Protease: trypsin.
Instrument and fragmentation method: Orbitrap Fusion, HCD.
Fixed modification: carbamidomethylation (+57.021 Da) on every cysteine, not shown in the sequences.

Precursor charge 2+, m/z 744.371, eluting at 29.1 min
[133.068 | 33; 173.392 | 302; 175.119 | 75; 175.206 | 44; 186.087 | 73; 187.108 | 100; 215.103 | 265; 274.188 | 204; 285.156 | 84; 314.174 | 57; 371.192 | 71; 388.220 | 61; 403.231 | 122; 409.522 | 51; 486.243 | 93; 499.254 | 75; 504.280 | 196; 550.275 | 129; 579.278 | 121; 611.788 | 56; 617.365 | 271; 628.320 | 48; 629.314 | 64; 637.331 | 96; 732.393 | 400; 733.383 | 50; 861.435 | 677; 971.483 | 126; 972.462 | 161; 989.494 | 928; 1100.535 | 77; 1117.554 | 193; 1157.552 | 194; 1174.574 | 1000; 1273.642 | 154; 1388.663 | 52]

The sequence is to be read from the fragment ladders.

The precursor ion (m/z 744.371, charge 2+) has a neutral mass of 1486.727 Da.

From the C-terminus, the y series, with water plus one proton (19.018) as its origin:
y1 175.119: +156.101 = R
y2 274.188: +99.069 = V
y3 403.231: +129.043 = E
y4 504.280: +101.049 = T
y5 617.365: +113.085 = L/I
y6 732.393: +115.028 = D
y7 861.435: +129.042 = E
y8 989.494: +128.059 = Q
y9 1117.554: +128.060 = Q
y10 1174.574: +57.020 = G
y11 1273.642: +99.068 = V
y12 1388.663: +115.021 = D
Delta mass, final y ion to intact peptide (MH+): 99.07 = V

b series, read from the N-terminus, beginning at a proton (1.007):
b2 215.103: +214.096 = a gap, perhaps D + V
b3 314.174: +99.071 = V
b4 371.192: +57.018 = G
b5 499.254: +128.062 = Q

Result: VDVGQQEDLTEVR, 1486.726 Da (calculated). The masses do not tell L from I, so that choice is not read from the ladders.

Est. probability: 99%
Ions assigned:
175.119,y1
186.087,int(GQ)
187.108,a2
215.103,b2
274.188,y2
285.156,int(VGQ)
314.174,b3
371.192,b4
403.231,y3
486.243,y8-H2O++
499.254,b5
504.280,y4
550.275,y9-H2O++
579.278,y10-NH3++
617.365,y5
628.320,y11-H2O++
637.331,y11++
732.393,y6
861.435,y7
971.483,y8-H2O
972.462,y8-NH3
989.494,y8
1100.535,y9-NH3
1117.554,y9
1157.552,y10-NH3
1174.574,y10
1273.642,y11
1388.663,y12